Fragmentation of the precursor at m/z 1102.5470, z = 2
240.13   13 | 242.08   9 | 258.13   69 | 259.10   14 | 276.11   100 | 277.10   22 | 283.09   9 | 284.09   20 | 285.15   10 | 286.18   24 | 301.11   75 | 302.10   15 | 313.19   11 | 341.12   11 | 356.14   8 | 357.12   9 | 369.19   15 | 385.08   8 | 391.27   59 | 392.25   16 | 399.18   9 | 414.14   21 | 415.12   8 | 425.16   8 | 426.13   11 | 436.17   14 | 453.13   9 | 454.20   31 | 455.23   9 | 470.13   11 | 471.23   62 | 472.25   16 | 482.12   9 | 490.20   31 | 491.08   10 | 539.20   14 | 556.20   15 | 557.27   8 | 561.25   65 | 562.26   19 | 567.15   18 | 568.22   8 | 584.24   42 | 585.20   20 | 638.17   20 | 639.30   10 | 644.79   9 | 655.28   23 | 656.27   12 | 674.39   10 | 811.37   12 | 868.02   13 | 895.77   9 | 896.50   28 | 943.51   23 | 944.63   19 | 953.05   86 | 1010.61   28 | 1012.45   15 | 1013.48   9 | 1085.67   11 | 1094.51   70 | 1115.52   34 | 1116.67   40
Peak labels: {"y2 +EK": 276.11, "y3 +D": 391.27, "y4 +V": 490.20, "y5 +A": 561.25, "y6 +I": 674.39, "y8 +RL": 943.51, "y10 +GD": 1115.52, "b3 +NAD": 301.11, "b4 +L": 414.14, "b5 +G": 471.23, "b6 +L": 584.24, "b7 +A": 655.28, "y2-H2O": 258.13, "b3-H2O": 283.09, "b3-NH3": 284.09, "b5-H2O": 453.13, "b5-NH3": 454.20, "b6-NH3": 567.15, "a6": 556.20, "precursor-NH3 2+": 1094.51, "y3 isotope": 392.25, "b4 isotope": 415.12, "b5-NH3 isotope": 455.23, "b5 isotope": 472.25, "y4 isotope": 491.08, "y5 isotope": 562.26, "b6-NH3 isotope": 568.22, "b6 isotope": 585.20}
Interpretation: NADLGLAFDGDGDRLIAVDEK (low, 50%); else NADIGLAFDGDGDRLIAVDEK (low, 50%)

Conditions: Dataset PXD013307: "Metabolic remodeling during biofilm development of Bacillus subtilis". Sampled organism(s): Bacillus subtilis subsp. subtilis NCIB 3610 = ATCC 6051 = DSM 10. Proteins were proteolysed with trypsin. MS2 fragmentation method: HCD. Fragments were measured at unit resolution, so match them within 0.5 m/z.